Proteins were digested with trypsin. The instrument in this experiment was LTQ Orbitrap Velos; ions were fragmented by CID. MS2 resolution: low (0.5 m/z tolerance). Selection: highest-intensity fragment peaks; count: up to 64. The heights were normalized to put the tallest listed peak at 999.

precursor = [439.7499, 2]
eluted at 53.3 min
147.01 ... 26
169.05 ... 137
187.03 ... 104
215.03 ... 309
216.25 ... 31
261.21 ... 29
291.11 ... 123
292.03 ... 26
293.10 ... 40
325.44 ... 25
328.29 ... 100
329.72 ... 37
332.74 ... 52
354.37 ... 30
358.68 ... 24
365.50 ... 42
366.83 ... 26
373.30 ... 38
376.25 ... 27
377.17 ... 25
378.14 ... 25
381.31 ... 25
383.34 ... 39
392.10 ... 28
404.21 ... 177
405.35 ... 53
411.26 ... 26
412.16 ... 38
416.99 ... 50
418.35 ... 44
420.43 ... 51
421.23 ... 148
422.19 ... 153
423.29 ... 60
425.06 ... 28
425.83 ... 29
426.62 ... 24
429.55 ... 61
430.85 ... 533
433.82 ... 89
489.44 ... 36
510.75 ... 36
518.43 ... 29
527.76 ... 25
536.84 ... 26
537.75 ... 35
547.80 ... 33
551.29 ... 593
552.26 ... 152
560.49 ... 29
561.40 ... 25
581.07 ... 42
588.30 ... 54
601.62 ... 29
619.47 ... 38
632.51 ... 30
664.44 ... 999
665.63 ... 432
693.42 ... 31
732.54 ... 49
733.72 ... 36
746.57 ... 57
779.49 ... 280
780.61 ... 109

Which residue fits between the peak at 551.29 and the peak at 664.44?
Between the peaks lies a gap of 113.15, matching leucine or isoleucine (L/I), for which the residue mass is 113.08.

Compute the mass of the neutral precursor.
(m/z − 1.00728) × 2 = 877.485 Da.

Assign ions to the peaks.
ion	m/z
y1	147.01
a2	187.03
b2	215.03
y3	291.11
b3	328.29
y4	404.21
y4 M+1	405.35
precursor-H2O(2+)	430.85
y5	551.29
y5 M+1	552.26
b5	588.30
y6	664.44
y6 M+1	665.63
y7	779.49
y7 M+1	780.61

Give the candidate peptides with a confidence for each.
VDIFLGSK
Confidence in the match: 99%
Also possible: none in contention

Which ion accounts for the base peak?
What appears at m/z 664.44 is y6, namely the last 6 residues (IFLGSK), charge 1+.

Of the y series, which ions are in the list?
y1, y3, y4, y5, y6 and y7.

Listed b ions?
b2, b3 and b5.

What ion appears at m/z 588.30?
m/z: 588.30 | Ion: b5 | Description: the first 5 residues (VDIFL), charge 1+